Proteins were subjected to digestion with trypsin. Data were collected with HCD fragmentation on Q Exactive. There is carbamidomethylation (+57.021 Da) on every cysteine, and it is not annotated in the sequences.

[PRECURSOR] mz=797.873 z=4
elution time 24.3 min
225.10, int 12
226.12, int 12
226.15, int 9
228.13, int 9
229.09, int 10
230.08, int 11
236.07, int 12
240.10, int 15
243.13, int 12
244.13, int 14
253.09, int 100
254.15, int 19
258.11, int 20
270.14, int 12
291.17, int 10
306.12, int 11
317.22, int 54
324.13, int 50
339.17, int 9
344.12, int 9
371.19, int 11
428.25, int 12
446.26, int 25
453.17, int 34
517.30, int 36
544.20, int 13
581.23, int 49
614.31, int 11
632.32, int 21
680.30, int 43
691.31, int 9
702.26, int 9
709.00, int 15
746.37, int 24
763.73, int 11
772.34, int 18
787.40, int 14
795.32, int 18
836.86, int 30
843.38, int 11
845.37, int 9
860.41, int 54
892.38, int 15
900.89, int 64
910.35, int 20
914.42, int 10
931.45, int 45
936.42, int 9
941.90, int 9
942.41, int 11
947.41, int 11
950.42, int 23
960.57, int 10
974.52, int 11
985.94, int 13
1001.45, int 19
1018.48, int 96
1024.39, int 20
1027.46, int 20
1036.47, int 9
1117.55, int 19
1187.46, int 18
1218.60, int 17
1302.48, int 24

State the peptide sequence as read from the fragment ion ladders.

In neutral form, the 4+ precursor at m/z 797.873 has a mass of 3187.463 Da.

Reading the y ions from the C-terminus, with water plus a proton (19.018) as the start:
y? 317.22: +298.20 = residues left unassigned
y? 446.26: +129.04 = E
y? 517.30: +71.04 = A
y? 632.32: +115.02 = D
y? 746.37: +114.05 = N
y? 860.41: +114.04 = N
y? 931.45: +71.04 = A
y? 1018.48: +87.03 = S
y? 1117.55: +99.07 = V
y? 1218.60: +101.05 = T
Step from the final y ion to the whole peptide (MH+): 1969.87 = residues left unassigned

b ladder (N-terminus first), start = proton (1.007):
b2 253.09: +252.08 = tentatively D + H, order unknown
b3 324.13: +71.04 = A
b4 453.17: +129.04 = E
b5 581.23: +128.06 = Q
b6 680.30: +99.07 = V
b7 795.32: +115.02 = D
b8 910.35: +115.03 = D
b9 1024.39: +114.04 = N
b10 1187.46: +163.07 = Y
b11 1302.48: +115.02 = D

Given the precursor mass, the b ion at 1302.48 and the y ion at 1218.60 break bonds that are 668.40 apart: residues left unassigned

Sequence with mass gaps: <gap 252.08>AEQVDDNYD<gap 668.40>TVSANNDAE<gap 298.20>.

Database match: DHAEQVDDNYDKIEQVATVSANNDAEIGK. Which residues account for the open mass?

252.08 Da is DH, whose residues add up to 252.086.
668.40 Da is KIEQVA, whose residues add up to 668.386.
298.20 Da is IGK, whose residues add up to 298.200.
The whole peptide comes to 3187.454 Da, against 3187.463 measured.

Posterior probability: 99%
Marked peaks: a2 = 225.10 | internal QV = 228.13 | internal NN = 229.09 | internal DN = 230.08 | internal EQ-H2O = 240.10 | internal IE = 243.13 | internal DK = 244.13 | b2 = 253.09 | internal EQ = 258.11 | b3-H2O = 306.12 | y3 = 317.22 | b3 = 324.13 | internal NND = 344.12 | internal IEQ = 371.19 | y4-H2O = 428.25 | y4 = 446.26 | b4 = 453.17 | y5 = 517.30 | b5 = 581.23 | y6-H2O = 614.31 | y6 = 632.32 | b6 = 680.30 | b18^3+ = 691.31 | y7 = 746.37 | b13^2+ = 772.34 | b7 = 795.32 | b14^2+ = 836.86 | y8-NH3 = 843.38 | y8 = 860.41 | b15-NH3^2+ = 892.38 | b15^2+ = 900.89 | b8 = 910.35 | y9-NH3 = 914.42 | y9 = 931.45 | b16-NH3^2+ = 941.90 | b16-NH3^2+ iso1 = 942.41 | b16^2+ = 950.42 | b17^2+ = 985.94 | y10-NH3 = 1001.45 | y10 = 1018.48 | b9 = 1024.39 | b18-H2O^2+ = 1027.46 | b18^2+ = 1036.47 | y11 = 1117.55 | b10 = 1187.46 | y12 = 1218.60 | b11 = 1302.48